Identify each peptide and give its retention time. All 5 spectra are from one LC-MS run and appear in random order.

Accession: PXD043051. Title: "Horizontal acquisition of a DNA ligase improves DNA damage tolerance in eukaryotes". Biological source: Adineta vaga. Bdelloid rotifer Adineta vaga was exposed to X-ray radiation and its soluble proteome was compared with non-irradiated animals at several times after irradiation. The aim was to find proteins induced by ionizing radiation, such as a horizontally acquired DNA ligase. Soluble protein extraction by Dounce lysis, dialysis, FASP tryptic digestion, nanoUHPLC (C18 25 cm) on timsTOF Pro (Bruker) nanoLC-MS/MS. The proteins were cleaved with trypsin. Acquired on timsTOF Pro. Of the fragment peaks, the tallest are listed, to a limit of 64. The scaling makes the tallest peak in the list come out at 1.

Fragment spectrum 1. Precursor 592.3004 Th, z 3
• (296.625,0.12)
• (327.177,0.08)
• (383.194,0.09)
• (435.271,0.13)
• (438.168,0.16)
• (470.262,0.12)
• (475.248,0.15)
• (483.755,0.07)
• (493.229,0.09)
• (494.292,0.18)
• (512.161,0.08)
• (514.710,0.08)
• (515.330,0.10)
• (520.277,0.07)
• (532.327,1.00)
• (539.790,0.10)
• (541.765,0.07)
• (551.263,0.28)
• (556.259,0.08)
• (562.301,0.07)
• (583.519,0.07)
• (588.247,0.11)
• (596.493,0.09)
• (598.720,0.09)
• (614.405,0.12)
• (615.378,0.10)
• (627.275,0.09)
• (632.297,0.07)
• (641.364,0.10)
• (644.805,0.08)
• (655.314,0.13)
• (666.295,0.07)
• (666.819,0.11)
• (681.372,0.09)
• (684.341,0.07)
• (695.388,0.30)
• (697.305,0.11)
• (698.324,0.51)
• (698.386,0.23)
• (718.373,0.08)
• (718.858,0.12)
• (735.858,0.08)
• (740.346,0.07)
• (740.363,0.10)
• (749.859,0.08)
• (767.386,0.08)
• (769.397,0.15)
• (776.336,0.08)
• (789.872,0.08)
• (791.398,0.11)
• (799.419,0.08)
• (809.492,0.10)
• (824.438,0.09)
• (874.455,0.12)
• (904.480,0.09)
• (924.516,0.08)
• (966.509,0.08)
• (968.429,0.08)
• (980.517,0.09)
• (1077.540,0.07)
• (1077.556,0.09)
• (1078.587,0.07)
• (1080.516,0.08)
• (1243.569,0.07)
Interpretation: DAHNIFPGDLYPFLR (confidence 99%)
Interpreted peaks:
532.327	y4
698.324	b6
695.388	y5
551.263	b5
438.168	b4
435.271	y3
383.194	int. PGDL
980.517	y8
1077.556	y9
1080.516	b10
1243.569	b11
tR = 84.6 min

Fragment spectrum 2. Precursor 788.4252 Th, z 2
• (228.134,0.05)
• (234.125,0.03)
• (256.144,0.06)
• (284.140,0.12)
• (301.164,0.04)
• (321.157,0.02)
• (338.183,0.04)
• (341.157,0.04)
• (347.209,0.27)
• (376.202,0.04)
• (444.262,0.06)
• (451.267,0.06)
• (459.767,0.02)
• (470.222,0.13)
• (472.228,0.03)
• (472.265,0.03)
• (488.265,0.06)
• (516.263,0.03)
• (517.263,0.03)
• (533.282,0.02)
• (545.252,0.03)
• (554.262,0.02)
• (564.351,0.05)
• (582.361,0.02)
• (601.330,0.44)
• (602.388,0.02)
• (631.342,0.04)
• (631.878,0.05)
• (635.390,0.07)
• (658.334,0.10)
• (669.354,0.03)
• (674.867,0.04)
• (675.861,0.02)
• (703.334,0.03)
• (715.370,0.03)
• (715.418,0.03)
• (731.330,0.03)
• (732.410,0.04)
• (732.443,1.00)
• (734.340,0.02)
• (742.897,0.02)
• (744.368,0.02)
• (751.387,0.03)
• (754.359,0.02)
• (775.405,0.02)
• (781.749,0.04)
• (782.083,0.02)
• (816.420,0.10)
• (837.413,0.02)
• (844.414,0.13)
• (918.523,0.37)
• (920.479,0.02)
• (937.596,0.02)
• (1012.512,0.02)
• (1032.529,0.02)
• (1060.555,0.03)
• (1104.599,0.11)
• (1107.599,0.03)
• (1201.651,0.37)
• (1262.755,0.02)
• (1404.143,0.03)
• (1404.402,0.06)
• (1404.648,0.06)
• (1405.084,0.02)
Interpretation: LGGFPWWPALIYR (confidence 99%)
Interpreted peaks:
732.443	y6
601.330	y9++
918.523	y7
1201.651	y9
470.222	int. PWW
844.414	b7
284.140	int. PW
1104.599	y8
658.334	b6
816.420	a7
635.390	y5
451.267	y3
256.144	int. PW-CO
564.351	y4
228.134	b3
338.183	y2
674.867	y10++
715.418	y6-NH3
1012.512	b9
459.767	y7++
321.157	y2-NH3
tR = 95.9 min

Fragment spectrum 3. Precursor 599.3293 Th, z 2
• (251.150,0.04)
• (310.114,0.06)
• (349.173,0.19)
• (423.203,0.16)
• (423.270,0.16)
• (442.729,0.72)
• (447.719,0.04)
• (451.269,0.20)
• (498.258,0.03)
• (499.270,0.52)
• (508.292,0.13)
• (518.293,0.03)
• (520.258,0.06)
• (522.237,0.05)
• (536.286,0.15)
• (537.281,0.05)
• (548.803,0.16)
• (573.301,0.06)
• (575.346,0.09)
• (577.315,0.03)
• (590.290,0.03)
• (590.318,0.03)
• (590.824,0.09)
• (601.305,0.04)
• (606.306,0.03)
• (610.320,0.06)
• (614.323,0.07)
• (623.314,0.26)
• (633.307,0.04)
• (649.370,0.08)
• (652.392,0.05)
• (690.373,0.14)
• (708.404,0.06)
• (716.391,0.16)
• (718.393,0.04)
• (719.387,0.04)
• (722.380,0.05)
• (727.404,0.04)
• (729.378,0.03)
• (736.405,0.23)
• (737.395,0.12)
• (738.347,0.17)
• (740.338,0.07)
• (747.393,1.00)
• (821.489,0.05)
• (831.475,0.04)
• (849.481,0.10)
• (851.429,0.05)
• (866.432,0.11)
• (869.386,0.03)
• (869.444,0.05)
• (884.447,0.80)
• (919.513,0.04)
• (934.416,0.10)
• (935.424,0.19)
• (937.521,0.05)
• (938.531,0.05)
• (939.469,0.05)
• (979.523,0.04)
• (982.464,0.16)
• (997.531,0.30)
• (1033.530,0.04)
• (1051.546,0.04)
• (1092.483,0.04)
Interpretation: TVIHGDLLSDK (confidence 99%)
Interpreted peaks:
747.393	y7
884.447	y8
442.729	y8++
499.270	y9++
997.531	y9
623.314	b6
736.405	b7
451.269	b4
349.173	y3
548.803	y10++
423.270	a4
423.203	int. IHGD
690.373	y6
508.292	b5
866.432	y8-H2O
849.481	b8
575.346	y5
590.824	parent-NH3++
708.404	a7
310.114	int. HGD
821.489	a8
718.393	b7-H2O
831.475	b8-H2O
251.150	int. IH
1051.546	b10
979.523	y9-H2O
1033.530	b10-H2O
590.318	parent-H2O++
729.378	y7-H2O
tR = 30.6 min

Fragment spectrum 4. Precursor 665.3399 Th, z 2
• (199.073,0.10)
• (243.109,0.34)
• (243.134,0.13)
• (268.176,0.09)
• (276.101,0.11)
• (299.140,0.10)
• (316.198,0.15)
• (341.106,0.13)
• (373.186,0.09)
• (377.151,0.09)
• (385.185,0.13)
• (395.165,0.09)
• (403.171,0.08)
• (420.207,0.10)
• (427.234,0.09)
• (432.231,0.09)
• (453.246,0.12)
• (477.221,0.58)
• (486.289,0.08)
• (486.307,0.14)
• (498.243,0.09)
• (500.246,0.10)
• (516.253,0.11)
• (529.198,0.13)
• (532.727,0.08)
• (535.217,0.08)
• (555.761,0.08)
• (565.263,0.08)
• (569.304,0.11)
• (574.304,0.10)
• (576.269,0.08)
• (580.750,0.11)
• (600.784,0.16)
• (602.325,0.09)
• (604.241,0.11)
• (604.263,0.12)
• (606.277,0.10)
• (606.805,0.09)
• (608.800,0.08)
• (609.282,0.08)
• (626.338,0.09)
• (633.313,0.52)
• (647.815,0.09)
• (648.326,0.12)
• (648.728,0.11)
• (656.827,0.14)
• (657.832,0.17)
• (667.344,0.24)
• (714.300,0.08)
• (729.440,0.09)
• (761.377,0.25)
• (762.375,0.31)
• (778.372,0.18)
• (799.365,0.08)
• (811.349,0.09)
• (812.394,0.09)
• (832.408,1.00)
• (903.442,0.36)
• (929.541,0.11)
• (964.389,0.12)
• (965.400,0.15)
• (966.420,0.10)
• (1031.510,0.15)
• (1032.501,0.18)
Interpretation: LANQAAQGVGNMR (confidence 99%)
Interpreted peaks:
832.408	y8
477.221	y4
633.313	y6
903.442	y9
761.377	y7
1031.510	y10
656.827	parent-NH3++
385.185	int. ANQA
516.253	y10++
569.304	b6
420.207	y3
427.234	b4
403.171	y3-NH3
608.800	y12++
tR = 21.0 min

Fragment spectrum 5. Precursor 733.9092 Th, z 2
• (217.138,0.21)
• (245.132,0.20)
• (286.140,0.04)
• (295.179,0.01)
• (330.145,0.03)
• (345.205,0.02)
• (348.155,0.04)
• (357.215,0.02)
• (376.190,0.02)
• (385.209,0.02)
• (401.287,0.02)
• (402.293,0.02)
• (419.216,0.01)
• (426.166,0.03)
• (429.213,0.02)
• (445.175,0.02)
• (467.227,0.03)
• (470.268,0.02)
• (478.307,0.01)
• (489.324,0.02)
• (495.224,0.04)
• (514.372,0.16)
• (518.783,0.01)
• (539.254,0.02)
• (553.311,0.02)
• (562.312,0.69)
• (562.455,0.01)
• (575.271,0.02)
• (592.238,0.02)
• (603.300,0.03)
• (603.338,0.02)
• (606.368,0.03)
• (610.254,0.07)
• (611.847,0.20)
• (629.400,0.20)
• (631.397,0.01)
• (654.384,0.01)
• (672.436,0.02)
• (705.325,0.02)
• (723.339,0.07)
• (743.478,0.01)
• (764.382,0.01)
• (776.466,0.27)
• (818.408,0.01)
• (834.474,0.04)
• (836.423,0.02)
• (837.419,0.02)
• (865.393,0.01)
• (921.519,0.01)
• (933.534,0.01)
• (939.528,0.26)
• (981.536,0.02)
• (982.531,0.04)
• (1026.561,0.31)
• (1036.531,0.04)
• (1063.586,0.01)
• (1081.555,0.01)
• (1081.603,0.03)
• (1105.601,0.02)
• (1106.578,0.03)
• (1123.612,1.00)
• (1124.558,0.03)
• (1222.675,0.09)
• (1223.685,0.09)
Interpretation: LMVPSYFDLIIR (confidence 99%)
Interpreted peaks:
1123.612	y9
562.312	y9++
1026.561	y8
776.466	y6
939.528	y7
217.138	a2
245.132	b2
629.400	y5
611.847	y10++
514.372	y4
1223.685	y10 13C
1222.675	y10
610.254	int. PSYFD
723.339	int. PSYFDL
348.155	int. PSY
495.224	int. PSYF
426.166	int. YFD
1106.578	y9-NH3
330.145	int. PSY-H2O
1105.601	y9-H2O
603.338	y10-NH3++
470.268	y7++
401.287	y3
553.311	y9-H2O++
921.519	y7-H2O
tR = 92.2 min